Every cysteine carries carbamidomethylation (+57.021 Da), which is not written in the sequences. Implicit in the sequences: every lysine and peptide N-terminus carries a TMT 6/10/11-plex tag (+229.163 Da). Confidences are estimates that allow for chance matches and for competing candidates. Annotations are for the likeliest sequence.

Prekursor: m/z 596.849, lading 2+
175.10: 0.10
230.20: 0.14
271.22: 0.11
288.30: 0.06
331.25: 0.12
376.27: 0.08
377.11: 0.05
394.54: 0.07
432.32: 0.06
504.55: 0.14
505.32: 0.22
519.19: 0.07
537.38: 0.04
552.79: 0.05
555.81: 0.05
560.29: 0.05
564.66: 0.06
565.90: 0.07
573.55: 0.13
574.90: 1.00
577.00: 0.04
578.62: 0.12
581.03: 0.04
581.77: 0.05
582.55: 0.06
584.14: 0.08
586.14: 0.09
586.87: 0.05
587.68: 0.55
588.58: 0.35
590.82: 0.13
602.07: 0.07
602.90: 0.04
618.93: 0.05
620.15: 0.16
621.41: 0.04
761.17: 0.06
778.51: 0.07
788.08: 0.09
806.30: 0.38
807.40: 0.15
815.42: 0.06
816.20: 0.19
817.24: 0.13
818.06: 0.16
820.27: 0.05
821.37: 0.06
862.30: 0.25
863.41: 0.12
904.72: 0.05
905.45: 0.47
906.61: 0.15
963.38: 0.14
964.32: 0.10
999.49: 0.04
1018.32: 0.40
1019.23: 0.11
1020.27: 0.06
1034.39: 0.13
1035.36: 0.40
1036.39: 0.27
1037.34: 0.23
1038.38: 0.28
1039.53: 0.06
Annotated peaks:
175.10  y1
331.25  b1
519.19  b3
587.68  precursor-H2O 2+
620.15  b4
806.30  b5
807.40  b5 13C
862.30  y7
863.41  y7 13C
905.45  b6
906.61  b6 13C
1018.32  b7
1019.23  b7 13C
Putative peptide: TTSTWVLR
Assignment confidence: high
Modifications: only the fixed ones
Molecular formula: C51[13C]4H90N13[15N]O15
Intensity explained: 33%
Bond coverage: 6 of 7
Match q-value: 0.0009
Source protein: Fas apoptotic inhibitory molecule 1 (Faim, Q9WUD8)
Location: 96-103
Taxon: Mus musculus
Observed mass: 1191.683 Da

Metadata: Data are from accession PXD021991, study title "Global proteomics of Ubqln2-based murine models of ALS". Species listed for the study: Homo sapiens and Mus musculus. Sample conditions: material: hippocampus; tmt channels: Ubqln2 knockout and wild type littermates mixed; method: TMT10-plex SPS-MS3, Orbitrap Fusion; fraction: 11. Protein cleavage by trypsin. Dissociation method: CID. Fragment masses are of low resolution, good to about 0.5 m/z.